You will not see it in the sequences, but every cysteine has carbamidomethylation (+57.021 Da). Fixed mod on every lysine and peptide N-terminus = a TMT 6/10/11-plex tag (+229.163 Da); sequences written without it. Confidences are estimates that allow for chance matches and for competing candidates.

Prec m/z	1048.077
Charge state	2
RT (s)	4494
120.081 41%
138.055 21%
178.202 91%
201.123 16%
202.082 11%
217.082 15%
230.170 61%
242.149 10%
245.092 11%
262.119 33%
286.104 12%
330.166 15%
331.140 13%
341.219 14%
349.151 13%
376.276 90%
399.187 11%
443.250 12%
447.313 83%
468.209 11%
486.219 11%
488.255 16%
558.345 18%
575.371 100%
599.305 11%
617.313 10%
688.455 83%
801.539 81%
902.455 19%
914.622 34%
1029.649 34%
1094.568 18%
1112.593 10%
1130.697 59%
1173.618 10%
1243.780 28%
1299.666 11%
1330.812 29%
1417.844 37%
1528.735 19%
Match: EEISTLVGDVLSSCK
Confidence in the match: unlikely, 30%
Neutral mass: 2094.139 Da
Identified fragments:
230.17 → intact tag
376.28 → y1
488.26 → b2
1094.57 → y8
1173.62 → b9

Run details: The sample was sourced from Mus musculus. Conditions of this sample: run type: fraction series; material: liver; genotype: Hlcs floxed; time: 24 h fasted; tmt mix: eGFP-injected control and iCre-injected Hlcs liver knockout; fraction: 9. Enzyme used for proteolysis: trypsin. Spectra were acquired by HCD fragmentation; the instrument was Orbitrap Fusion Lumos.